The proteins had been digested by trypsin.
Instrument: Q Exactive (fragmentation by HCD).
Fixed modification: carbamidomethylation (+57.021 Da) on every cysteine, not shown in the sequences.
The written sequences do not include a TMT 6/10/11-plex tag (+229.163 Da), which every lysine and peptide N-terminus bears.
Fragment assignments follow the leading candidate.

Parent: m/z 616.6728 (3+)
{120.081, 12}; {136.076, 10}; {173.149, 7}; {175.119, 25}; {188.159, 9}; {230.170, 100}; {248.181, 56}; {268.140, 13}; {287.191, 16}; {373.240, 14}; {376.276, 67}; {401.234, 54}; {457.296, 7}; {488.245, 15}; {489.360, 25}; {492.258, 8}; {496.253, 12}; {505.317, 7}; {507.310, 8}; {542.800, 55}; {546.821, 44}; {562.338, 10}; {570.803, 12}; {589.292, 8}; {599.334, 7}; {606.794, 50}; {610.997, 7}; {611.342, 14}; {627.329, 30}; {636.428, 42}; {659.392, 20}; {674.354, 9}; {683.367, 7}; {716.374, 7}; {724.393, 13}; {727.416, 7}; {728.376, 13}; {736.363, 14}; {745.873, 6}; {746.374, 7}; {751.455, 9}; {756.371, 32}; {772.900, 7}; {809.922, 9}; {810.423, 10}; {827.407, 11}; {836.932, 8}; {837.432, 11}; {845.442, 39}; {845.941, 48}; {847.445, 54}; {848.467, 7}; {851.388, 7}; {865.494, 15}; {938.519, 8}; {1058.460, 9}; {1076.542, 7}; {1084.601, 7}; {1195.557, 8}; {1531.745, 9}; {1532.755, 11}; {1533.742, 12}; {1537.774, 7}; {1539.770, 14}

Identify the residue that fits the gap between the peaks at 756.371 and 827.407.
The residue mass of alanine (A) is 71.037, which matches the gap of 71.036.

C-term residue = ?
K (lysine).

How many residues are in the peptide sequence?
Its length is 12 residues.

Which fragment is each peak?
376.276 is y1 +K | 489.360 is y2 +L | 636.428 is y3 +F | 751.455 is y4 +D | 865.494 is y5 +N | 546.821 is y7++ +AR | 611.342 is y8++ +E | 724.393 is y10++ +PE | 287.191 is b1 +G | 401.234 is b2 +N | 627.329 is b4 +PE | 756.371 is b5 +E | 827.407 is b6 +A | 492.258 is b7++ +R | 606.794 is b9++ +ND | 848.467 is y5-NH3 | 772.900 is y11-NH3++ | 1195.557 is b9-NH3 | 373.240 is a2 | 599.334 is a4 | 728.376 is a5 | 610.997 is precursor-NH3+++ | 120.081 is imm F | 230.170 is cleaved tag

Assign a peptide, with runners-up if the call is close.
GNPEEARNDFLK
Est. probability: 0.99
Competing matches: none close

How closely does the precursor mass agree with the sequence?
We calculate m/z 616.6720, so the error is +1.2 ppm.

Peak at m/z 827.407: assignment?
m/z 827.407 = b6; the first 6 residues (GNPEEA), charge 1+.

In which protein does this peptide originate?
Dehydrogenase/reductase SDR family member 6 (BDH2, Q9BUT1), residues 193 to 204.